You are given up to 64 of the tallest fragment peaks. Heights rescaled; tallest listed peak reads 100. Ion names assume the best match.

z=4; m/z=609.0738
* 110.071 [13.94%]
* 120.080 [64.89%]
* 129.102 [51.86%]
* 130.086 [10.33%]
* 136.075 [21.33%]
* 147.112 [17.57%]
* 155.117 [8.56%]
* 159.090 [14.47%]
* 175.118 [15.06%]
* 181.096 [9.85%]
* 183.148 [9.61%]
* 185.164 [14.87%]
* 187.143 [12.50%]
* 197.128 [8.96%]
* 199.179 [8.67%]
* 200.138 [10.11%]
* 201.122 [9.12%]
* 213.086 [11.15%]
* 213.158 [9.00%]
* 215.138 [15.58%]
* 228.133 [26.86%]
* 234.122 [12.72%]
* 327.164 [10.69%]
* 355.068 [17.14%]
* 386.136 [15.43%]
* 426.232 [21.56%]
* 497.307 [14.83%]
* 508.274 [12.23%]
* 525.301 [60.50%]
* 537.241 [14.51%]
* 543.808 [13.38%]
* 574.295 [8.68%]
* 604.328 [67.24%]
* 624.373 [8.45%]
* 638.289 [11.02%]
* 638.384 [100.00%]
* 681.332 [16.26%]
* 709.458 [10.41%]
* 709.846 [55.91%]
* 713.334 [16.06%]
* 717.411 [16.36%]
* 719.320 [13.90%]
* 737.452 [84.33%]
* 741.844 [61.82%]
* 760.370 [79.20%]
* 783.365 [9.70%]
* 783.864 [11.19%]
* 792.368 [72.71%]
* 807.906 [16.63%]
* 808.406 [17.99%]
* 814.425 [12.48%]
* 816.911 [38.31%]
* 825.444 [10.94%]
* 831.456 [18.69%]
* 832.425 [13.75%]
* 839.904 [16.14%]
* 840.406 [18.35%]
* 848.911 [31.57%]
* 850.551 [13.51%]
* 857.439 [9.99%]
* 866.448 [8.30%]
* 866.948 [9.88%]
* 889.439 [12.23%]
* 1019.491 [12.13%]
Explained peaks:
175.12,y1 +R
537.24,y4 +NTM[+15.9949]
638.29,y5 +T
713.33,y12^2
741.84,y13^2 +G
792.37,y14^2 +T
848.91,y15^2 +L
155.12,b1 +[+26.0157]-K
327.16,b3 +GD
426.23,b4 +V
525.30,b5 +V
638.38,b6 +I
737.45,b7 +V
574.30,y5-CH4SO
1019.49,y10-CH4SO
681.33,y12-CH4SO^2
709.85,y13-CH4SO^2
760.37,y14-CH4SO^2
783.37,y14-H2O^2
816.91,y15-CH4SO^2
839.90,y15-H2O^2
889.44,y16-H2O^2
508.27,b5-NH3
497.31,a5
709.46,a7
185.16,internal VI-CO
187.14,internal LT-CO
197.13,internal LT-H2O
213.16,internal VI
215.14,internal LT
120.08,imm F
159.09,imm W
783.86,y14-H2O^2 isotope
840.41,y15-H2O^2 isotope
Candidate: [+26.0157]-KGDVVIVLTGWRPGSGFTNTM[+15.9949]R [60%]
Observed mass: 2432.266 Da

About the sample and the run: The sample was obtained from Homo sapiens. enzyme=trypsin. Spectra were acquired by HCD fragmentation; the instrument was Q Exactive.